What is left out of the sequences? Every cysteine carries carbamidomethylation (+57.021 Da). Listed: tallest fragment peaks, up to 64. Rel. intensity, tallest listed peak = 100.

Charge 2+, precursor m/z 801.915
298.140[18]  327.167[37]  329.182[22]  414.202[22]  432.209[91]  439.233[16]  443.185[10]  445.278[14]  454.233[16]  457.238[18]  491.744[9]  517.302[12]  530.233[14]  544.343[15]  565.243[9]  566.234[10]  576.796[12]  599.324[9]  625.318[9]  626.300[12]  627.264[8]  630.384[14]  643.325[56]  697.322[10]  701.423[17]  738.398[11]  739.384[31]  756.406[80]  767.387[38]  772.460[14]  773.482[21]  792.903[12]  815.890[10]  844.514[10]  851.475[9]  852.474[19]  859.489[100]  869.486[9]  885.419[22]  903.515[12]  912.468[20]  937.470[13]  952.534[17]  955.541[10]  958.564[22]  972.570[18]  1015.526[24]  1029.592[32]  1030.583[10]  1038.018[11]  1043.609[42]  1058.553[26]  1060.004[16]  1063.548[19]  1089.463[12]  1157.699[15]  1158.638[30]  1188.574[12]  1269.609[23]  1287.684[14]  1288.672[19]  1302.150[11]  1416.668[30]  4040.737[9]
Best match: ESVEEAVSEVVNALK, 0.99
Chemical formula: C68H115N17O27
Theoretical neutral mass: 1601.8148 Da
Backbone bonds with an ion: 8 of 14
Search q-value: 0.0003
Order taken from the database: E1-V3, E9-V10, N12-K15
Fragment annotation: 445.278 (y4), 544.343 (y5), 772.460 (y7), 859.489 (y8), 958.564 (y9), 1029.592 (y10), 1158.638 (y11), 1287.684 (y12), 298.140 (b3-18), 627.264 (b6-18), 792.903 (precursor-18(2+))

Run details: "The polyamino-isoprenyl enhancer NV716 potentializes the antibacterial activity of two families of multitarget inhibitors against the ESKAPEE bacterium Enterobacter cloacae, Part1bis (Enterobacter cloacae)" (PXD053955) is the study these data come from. The sample was taken from Enterobacter cloacae. Recorded for this sample: strain: ATCC 23355; material: cell lysate; extract: streptavidin enrichment of click-labelled proteins. Digestion enzyme: trypsin. Instrument: Q Exactive Plus. The peak lists were processed by MaxQuant, which moves fragments of known charge to their 1+ m/z.